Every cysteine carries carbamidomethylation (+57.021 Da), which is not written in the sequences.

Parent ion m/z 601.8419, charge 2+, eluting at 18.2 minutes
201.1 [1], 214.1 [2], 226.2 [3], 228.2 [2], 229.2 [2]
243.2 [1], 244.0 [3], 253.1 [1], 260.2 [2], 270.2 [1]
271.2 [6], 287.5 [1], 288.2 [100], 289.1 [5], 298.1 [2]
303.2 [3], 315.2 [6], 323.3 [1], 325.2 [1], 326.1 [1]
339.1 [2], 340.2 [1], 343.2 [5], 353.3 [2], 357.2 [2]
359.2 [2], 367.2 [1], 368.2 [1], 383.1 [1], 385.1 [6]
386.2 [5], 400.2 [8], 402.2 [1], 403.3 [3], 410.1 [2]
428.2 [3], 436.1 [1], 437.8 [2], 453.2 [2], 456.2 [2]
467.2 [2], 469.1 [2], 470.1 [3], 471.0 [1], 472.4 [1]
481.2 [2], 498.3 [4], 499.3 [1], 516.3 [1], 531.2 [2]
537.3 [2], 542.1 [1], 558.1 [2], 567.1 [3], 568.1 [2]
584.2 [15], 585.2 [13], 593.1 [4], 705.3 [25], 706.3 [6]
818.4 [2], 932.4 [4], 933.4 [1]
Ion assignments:
303.2 y2
400.2 y3
705.3 y6
353.3 y6++
818.4 y7
932.4 y8
271.2 b3
385.1 b4
498.3 b5
481.2 b5-NH3
357.2 a4
499.3 b5 isotope
706.3 y6 isotope
933.4 y8 isotope
Possible sequences:
1) GNVNIPAHPKR	0.99
Elemental formula: C52H87N19O14
Precursor mass error: +1.0 ppm
Bonds covered: 5 of 10
From protein: Iron(3+)-hydroxamate-binding protein YxeB (yxeB, P54941)
Residues whose order the peaks leave open: G1-V3, P6-H8, K10-R11

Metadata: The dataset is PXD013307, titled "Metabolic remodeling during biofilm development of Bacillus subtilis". Sample from Bacillus subtilis subsp. subtilis NCIB 3610 = ATCC 6051 = DSM 10. The sample: strain: NCIB 3610; material: pellicle biofilm cells; time: 32 h. Digestion was done with trypsin. Spectra were acquired by HCD fragmentation. Fragment tolerance: 0.5 m/z.